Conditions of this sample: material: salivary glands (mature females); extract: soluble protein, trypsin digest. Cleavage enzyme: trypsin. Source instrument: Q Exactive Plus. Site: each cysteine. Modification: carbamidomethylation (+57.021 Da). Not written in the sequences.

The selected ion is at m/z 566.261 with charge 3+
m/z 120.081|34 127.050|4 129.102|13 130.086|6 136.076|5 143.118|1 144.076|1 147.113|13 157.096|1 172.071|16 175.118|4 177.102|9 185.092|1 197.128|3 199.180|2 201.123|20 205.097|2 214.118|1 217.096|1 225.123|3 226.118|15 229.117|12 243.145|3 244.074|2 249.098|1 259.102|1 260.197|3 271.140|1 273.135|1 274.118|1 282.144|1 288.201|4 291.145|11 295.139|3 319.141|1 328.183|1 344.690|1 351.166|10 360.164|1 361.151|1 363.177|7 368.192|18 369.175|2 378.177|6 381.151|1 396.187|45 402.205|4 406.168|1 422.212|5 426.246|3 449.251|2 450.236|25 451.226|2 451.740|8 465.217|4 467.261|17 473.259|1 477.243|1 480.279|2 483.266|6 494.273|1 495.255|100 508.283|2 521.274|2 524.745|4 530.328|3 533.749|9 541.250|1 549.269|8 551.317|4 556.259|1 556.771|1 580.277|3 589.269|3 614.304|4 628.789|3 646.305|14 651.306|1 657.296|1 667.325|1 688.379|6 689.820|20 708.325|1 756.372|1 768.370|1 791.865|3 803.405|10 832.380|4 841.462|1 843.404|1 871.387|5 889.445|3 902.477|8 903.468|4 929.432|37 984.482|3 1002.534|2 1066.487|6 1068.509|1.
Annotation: [(175.12, "y1"), (426.25, "y4"), (483.27, "y5"), (614.30, "y6"), (832.38, "y8"), (929.43, "y9"), (465.22, "y9^2+"), (1066.49, "y10"), (533.75, "y10^2+"), (646.31, "y12^2+"), (689.82, "y13^2+"), (791.87, "y15^2+"), (172.07, "b3"), (319.14, "b4"), (406.17, "b5"), (524.75, "y10-H2O^2+"), (589.27, "y11-NH3^2+"), (144.08, "a3"), (291.15, "a4"), (378.18, "a5"), (363.18, "internal-PQH"), (120.08, "F immonium")]
What it could be:
#1 GGGFSPQHPSMMGPGPR (confident)
PTMs: none
Calculated mass: 1695.7610 Da
Bonds covered: 11 of 16